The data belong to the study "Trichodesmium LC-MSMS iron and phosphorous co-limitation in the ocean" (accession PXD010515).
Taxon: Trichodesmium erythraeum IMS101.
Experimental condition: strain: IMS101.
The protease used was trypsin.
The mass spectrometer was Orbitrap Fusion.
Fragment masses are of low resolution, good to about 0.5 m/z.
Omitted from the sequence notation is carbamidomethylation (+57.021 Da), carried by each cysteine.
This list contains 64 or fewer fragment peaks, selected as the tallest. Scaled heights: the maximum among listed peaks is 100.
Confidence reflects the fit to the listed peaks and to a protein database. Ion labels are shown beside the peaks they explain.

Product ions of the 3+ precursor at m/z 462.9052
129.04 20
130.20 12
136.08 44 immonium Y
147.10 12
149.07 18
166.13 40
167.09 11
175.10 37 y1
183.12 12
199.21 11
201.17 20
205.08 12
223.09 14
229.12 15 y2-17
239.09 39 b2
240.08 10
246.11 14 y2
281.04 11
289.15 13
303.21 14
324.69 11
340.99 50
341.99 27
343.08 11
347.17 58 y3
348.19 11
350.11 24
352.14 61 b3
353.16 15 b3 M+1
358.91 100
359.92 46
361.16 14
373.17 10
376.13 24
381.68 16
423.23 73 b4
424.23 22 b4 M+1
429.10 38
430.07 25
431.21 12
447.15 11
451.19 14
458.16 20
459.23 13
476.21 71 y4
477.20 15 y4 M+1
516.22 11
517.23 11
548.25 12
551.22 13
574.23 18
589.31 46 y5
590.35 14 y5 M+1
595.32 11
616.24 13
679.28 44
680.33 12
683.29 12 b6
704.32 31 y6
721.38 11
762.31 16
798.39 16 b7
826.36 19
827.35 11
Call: THLAPYDLETAR (confidence 99%)
Modifications: none | Chemical formula: C61H95N17O20 | Monoisotopic mass: 1385.6939 Da | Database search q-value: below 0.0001 | From protein: Transcription-repair-coupling factor (mfd, Q114Y2) | Location: 809-820 | Taxon: Trichodesmium erythraeum | Measured neutral mass: 1385.694 Da | Order not fixed by the main ion series: T1-H2, P5-Y6